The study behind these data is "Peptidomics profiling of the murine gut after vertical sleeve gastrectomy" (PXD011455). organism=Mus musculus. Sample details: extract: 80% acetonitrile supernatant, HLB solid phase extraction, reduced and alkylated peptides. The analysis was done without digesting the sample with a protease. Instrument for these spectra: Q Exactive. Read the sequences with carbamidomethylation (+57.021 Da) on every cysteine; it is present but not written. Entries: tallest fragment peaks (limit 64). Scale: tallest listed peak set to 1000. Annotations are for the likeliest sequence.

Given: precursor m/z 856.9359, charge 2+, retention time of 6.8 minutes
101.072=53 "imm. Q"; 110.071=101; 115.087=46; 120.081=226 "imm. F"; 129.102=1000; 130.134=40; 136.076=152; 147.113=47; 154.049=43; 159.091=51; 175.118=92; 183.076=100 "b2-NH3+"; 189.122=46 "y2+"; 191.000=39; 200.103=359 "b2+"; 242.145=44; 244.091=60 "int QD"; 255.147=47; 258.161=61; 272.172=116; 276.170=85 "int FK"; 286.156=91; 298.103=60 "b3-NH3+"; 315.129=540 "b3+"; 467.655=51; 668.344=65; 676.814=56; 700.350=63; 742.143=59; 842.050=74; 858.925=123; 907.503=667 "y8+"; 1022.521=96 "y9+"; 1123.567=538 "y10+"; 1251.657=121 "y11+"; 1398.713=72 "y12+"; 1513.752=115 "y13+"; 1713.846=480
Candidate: AQDFKTDLRFQSSAV, confident, 99%
Theoretical neutral mass: 1711.8529 Da; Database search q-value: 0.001